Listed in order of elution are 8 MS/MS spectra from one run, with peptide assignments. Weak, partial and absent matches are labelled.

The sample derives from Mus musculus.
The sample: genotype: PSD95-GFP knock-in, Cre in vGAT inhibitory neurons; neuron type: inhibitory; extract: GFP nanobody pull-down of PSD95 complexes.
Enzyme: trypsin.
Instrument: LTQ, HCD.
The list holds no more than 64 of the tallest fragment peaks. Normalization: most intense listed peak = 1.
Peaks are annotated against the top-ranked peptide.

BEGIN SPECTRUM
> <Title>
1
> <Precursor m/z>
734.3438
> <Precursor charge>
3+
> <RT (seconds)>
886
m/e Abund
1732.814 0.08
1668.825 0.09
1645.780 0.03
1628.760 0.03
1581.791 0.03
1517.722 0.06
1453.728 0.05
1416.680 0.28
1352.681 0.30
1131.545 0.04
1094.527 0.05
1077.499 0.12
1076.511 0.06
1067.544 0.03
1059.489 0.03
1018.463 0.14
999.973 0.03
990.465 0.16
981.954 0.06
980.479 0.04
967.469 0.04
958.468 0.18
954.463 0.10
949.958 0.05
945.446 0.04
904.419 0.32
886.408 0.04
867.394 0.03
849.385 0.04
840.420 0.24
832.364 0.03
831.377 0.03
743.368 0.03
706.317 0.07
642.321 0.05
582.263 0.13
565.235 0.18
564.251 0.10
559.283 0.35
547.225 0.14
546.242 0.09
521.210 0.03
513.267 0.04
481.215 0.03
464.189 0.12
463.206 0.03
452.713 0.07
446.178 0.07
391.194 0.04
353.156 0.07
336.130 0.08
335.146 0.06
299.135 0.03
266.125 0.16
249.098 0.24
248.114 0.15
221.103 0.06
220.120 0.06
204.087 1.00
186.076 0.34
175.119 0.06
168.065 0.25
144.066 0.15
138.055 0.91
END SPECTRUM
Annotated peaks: nothing assigned
Ranked matches: none found

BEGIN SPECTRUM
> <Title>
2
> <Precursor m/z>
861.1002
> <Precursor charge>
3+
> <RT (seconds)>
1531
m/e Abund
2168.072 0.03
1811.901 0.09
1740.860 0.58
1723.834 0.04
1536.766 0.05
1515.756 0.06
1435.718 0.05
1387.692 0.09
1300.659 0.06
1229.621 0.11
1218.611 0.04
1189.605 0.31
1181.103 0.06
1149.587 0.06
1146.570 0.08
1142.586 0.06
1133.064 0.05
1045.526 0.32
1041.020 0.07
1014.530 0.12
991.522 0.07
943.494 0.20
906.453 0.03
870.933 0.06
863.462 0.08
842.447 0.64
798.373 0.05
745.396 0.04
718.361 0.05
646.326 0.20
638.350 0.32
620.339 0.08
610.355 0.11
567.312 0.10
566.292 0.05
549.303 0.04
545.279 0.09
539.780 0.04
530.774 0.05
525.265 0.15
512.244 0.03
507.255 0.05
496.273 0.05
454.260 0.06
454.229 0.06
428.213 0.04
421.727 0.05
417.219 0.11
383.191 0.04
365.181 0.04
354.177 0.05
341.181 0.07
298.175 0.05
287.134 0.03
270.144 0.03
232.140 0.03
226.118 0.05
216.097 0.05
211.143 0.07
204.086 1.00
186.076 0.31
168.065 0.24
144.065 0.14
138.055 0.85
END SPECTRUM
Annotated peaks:
- HexNAc fragment, 138.055
- HexNAc fragment, 144.065
- HexNAc-2H2O, 168.065
- HexNAc-H2O, 186.076
- HexNAc, 204.086
- b(2)+, 211.143
- int. QS, 216.097
- int. PQ, 226.118
- y(2)+, 232.140
- int. PTA, 270.144
- int. QSA, 287.134
- b(3)+, 298.175
- int. PTAA, 341.181
- int. PQQ, 354.177
- int. PSPT, 383.191
- y(4)+, 417.219
- y(8)++, 421.727
- int. PSPTA, 454.229
- b(5)+, 496.273
- int. PQQSA, 512.244
- int. PSPTAA, 525.265
- y(5)+, 545.279
- b(6)-H2O+, 549.303
- int. PTAAPQ, 566.292
- b(6)+, 567.312
- a(7)+, 610.355
- b(7)-H2O+, 620.339
- b(7)+, 638.350
- y(6)+, 646.326
- y(7)+, 745.396
- y(8)+, 842.447
- b(9)+, 863.462
- y(17)++, 870.933
- y(18)++, 906.453
- y(9)+, 943.494
- b(10)+, 991.522
- y(10)+, 1014.530
- y(21)++, 1041.020
- y(23)++, 1133.064
- y(11)+, 1142.586
- b(12)+, 1149.587
- Y0++, 1189.605
- b(13)-H2O+, 1218.611
- y(12)+, 1229.621
- y(13)+, 1300.659
- y(14)+, 1387.692
- b(15)+, 1435.718
- y(15)+, 1515.756
- b(16)+, 1536.766
- y(17)-NH3+, 1723.834
- y(17)+, 1740.860
- y(18)+, 1811.901
- y(22)+, 2168.072
Ranked matches:
1. LPSPTAAPQQSASQATPVTQGQGR with O-linked sugar of composition HexNAc1 (+203.079 Da); the site is not settled, probability 90%

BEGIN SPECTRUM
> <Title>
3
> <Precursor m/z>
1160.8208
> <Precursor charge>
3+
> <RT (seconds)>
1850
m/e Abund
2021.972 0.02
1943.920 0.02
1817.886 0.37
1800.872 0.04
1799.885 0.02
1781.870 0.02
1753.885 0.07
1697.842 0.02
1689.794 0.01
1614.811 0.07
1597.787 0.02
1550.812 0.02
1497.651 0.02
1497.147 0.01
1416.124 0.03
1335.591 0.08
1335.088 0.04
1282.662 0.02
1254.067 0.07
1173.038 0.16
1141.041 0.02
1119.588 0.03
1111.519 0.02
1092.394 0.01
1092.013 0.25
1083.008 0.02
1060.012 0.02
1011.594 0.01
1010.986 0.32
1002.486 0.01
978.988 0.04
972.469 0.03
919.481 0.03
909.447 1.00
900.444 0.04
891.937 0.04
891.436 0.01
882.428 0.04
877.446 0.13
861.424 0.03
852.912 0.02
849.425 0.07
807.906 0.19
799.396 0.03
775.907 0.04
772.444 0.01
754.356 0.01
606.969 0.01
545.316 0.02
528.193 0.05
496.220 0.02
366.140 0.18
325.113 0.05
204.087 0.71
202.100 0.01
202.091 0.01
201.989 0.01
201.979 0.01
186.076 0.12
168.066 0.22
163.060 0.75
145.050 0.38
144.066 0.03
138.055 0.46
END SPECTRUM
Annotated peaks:
- HexNAc fragment, 138.055
- HexNAc fragment, 144.066
- HexNAc-2H2O, 168.066
- HexNAc-H2O, 186.076
- HexNAc, 204.087
- HexHexNAc, 366.140
- b(4)+, 496.220
- Hex2HexNAc, 528.193
- y(4)+, 545.316
- y(6)+, 772.444
- Y0++, 807.906
- Y1++, 909.447
- y(7)+, 919.481
- Y2++, 1010.986
- Y3++, 1092.013
- y(9)+, 1119.588
- Y4++, 1173.038
- Y5++, 1254.067
- y(10)+, 1282.662
- Y0+, 1614.811
- Y1+, 1817.886
Ranked matches:
1. FAN[Glycan:HexNAc2Hex9]YSIM[Oxidation]NLQNRK selected as M+1, probability 90%
Residues the ladder does not order: F1-N3, S5-I6, N8-L9, Q10-K13

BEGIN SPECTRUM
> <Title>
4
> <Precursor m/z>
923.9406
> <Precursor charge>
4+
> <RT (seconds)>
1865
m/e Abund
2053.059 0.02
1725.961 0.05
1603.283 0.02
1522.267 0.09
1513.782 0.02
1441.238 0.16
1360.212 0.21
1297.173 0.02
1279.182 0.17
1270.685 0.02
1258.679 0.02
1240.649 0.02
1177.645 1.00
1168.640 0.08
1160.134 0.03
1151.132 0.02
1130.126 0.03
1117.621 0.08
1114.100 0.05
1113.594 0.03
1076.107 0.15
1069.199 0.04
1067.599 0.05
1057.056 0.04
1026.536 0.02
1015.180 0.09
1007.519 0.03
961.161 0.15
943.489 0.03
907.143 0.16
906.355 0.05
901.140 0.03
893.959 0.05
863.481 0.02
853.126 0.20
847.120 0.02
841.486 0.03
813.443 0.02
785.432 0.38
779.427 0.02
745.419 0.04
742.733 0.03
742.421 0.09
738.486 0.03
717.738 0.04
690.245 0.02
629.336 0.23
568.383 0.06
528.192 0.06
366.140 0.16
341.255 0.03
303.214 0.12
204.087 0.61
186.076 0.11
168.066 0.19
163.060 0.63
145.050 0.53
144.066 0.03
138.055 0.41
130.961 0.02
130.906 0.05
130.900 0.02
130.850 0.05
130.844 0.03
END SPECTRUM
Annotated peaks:
- HexNAc fragment, 138.055
- HexNAc fragment, 144.066
- HexNAc-2H2O, 168.066
- HexNAc-H2O, 186.076
- HexNAc, 204.087
- y(2)+, 303.214
- b(3)+, 341.255
- HexHexNAc, 366.140
- Hex2HexNAc, 528.192
- b(5)+, 568.383
- y(5)+, 629.336
- Y0+++, 717.738
- b(7)+, 738.486
- y(6)+, 742.421
- Y1+++, 785.432
- y(7)+, 841.486
- Y2+++, 853.126
- Y3+++, 907.143
- Y4+++, 961.161
- Y5+++, 1015.180
- Y0++, 1076.107
- Y1++, 1177.645
- Y2++, 1279.182
- Y3++, 1360.212
- Y4++, 1441.238
- Y5++, 1522.267
Ranked matches:
1. KLVQVGIYN[Glycan:HexNAc2Hex7]GTHVIPNDRK selected as M+1, probability 90%
Residues the ladder does not order: K1-V3, Q4-V5, G6-I7, Y8-H12, P15-D17, R18-K19

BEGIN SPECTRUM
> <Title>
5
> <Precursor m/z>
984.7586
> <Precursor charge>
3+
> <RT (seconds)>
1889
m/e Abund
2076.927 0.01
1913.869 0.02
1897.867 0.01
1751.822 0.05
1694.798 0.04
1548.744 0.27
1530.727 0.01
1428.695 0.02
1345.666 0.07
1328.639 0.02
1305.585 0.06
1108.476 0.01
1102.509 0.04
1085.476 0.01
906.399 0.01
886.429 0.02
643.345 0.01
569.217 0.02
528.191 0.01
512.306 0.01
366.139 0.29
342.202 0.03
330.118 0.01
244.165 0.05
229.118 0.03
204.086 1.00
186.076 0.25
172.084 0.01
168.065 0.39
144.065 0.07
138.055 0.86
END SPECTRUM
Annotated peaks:
- HexNAc fragment, 138.055
- HexNAc fragment, 144.065
- HexNAc-2H2O, 168.065
- HexNAc-H2O, 186.076
- HexNAc, 204.086
- b(2)+, 229.118
- y(2)+, 244.165
- b(3)+, 342.202
- HexHexNAc, 366.139
- b(5)+, 512.306
- Hex2HexNAc, 528.191
- b(6)+, 643.345
- b(8)+, 886.429
- b(10)-NH3+, 1085.476
- b(10)+, 1102.509
- Y0+, 1345.666
- Y1+, 1548.744
- Y1+Fuc+, 1694.798
- Y2+, 1751.822
- Y2+Fuc+, 1897.867
- Y3+, 1913.869
Ranked matches:
1. VELVAMN[Glycan:HexNAc4Hex4Fuc1]ETDPK, probability 90%
Mass error: +2.6 ppm | Residues the ladder does not order: V1-E2, V4-A5, N7-E8, T9-D10, P11-K12

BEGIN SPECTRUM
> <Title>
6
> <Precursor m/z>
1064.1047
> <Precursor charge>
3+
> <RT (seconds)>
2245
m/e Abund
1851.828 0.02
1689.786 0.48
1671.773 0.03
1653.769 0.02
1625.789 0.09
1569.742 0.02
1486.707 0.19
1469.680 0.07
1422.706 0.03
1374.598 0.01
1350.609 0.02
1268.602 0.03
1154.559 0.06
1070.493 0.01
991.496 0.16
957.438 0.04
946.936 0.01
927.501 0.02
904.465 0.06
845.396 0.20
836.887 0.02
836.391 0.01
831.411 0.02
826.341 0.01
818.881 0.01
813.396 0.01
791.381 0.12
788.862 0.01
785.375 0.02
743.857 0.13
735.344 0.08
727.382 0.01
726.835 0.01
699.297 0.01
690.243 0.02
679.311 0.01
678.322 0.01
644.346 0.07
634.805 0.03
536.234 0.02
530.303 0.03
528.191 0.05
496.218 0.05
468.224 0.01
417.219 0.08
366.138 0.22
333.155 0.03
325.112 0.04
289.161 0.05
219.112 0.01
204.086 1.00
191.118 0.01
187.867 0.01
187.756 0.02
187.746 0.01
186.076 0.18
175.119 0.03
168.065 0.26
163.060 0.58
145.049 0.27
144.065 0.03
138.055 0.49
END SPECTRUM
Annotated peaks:
- HexNAc fragment, 138.055
- HexNAc fragment, 144.065
- HexNAc-2H2O, 168.065
- y(1)+, 175.119
- HexNAc-H2O, 186.076
- a(2)+, 191.118
- HexNAc, 204.086
- b(2)+, 219.112
- y(2)+, 289.161
- b(3)+, 333.155
- HexHexNAc, 366.138
- y(3)+, 417.219
- a(4)+, 468.224
- b(4)+, 496.218
- Hex2HexNAc, 528.191
- y(4)+, 530.303
- y(10)++, 634.805
- y(5)+, 644.346
- b(6)-H2O+, 678.322
- b(6)-NH3+, 679.311
- y(6)-CH4SO+, 727.382
- Y0++, 743.857
- y(6)+, 791.381
- b(7)-NH3+, 826.341
- Y1++, 845.396
- y(7)+, 904.465
- y(8)-CH4SO+, 927.501
- Y2++, 946.936
- y(8)+, 991.496
- b(9)+, 1070.493
- y(9)+, 1154.559
- y(10)+, 1268.602
- Y0+, 1486.707
- Y1+, 1689.786
Ranked matches:
1. FAN[Glycan:HexNAc2Hex8]YSIM[Oxidation]NLQNR selected as M+1, probability 90%
Residues the ladder does not order: F1-A2

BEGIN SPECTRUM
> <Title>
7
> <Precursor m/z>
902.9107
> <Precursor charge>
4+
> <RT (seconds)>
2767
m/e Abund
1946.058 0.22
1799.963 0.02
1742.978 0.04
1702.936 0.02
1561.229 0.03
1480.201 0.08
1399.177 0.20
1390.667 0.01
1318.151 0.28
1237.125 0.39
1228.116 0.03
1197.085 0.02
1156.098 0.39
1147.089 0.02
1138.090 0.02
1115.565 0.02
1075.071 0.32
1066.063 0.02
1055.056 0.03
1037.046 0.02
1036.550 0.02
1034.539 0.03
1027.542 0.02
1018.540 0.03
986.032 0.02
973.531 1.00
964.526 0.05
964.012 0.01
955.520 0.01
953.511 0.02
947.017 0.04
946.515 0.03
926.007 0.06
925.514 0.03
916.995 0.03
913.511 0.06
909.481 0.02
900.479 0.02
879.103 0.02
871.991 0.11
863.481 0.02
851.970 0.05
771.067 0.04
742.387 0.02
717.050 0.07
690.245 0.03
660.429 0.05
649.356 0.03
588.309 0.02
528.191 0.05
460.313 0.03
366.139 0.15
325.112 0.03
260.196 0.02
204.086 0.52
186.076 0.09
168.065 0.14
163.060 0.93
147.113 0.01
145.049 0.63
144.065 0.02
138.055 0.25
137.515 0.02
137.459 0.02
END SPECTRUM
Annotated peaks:
- HexNAc fragment, 138.055
- HexNAc fragment, 144.065
- y(1)+, 147.113
- HexNAc-2H2O, 168.065
- HexNAc-H2O, 186.076
- HexNAc, 204.086
- y(2)+, 260.196
- HexHexNAc, 366.139
- y(4)+, 460.313
- Hex2HexNAc, 528.191
- Y1+++, 649.356
- y(6)+, 660.429
- Y2+++, 717.050
- b(6)+, 742.387
- Y3+++, 771.067
- Y0++, 871.991
- Y5+++, 879.103
- Y1++, 973.531
- Y2++, 1075.071
- Y3++, 1156.098
- Y4++, 1237.125
- Y5++, 1318.151
- Y0+, 1742.978
- Y1+, 1946.058
Ranked matches:
1. KDSPWKQN[Glycan:HexNAc2Hex9]VSLSILK selected as M+1, probability 90%
Residues the ladder does not order: K1-K6, Q7-V9, S10-L11, S12-I13

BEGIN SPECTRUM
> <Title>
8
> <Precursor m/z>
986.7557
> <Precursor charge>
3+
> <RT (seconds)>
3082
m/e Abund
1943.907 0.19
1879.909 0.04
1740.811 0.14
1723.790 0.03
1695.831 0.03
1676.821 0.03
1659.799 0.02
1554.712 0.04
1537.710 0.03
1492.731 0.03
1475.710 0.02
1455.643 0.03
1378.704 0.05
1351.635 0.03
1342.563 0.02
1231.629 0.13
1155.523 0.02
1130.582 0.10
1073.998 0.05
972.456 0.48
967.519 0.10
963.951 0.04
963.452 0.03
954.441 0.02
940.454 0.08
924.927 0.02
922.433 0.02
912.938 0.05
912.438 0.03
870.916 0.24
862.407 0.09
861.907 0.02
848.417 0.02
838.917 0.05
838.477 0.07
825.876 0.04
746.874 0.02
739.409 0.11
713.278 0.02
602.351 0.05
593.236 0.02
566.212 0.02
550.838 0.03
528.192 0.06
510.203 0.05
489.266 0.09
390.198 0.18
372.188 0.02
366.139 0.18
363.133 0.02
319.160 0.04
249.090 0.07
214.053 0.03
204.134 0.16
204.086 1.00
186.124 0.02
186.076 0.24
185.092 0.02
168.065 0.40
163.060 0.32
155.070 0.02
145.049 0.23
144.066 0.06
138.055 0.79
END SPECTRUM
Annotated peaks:
- HexNAc fragment, 138.055
- HexNAc fragment, 144.066
- HexNAc-2H2O, 168.065
- b(2)-CH4SO+, 185.092
- HexNAc-H2O, 186.076
- y(2)-H2O+, 186.124
- HexNAc, 204.086
- y(2)+, 204.134
- b(2)+, 249.090
- y(3)+, 319.160
- b(3)+, 363.133
- HexHexNAc, 366.139
- y(4)-H2O+, 372.188
- y(4)+, 390.198
- y(5)+, 489.266
- b(4)+, 510.203
- Hex2HexNAc, 528.192
- b(5)-H2O+, 593.236
- y(6)+, 602.351
- y(7)+, 739.409
- y(13)++, 746.874
- y(8)+, 838.477
- Y0++, 870.916
- y(9)+, 967.519
- Y1++, 972.456
- Y2++, 1073.998
- y(10)+, 1130.582
- y(11)+, 1231.629
- b(11)+, 1351.635
- y(12)+, 1378.704
- y(13)-NH3+, 1475.710
- y(13)+, 1492.731
- b(13)+, 1537.710
- Y0+, 1740.811
- Y1+, 1943.907
Ranked matches:
1. TM[Oxidation]N[Glycan:HexNAc2Hex5]FTYEVHLVADGK selected as M+1, probability 90%
Residues the ladder does not order: T1-M2, G14-K15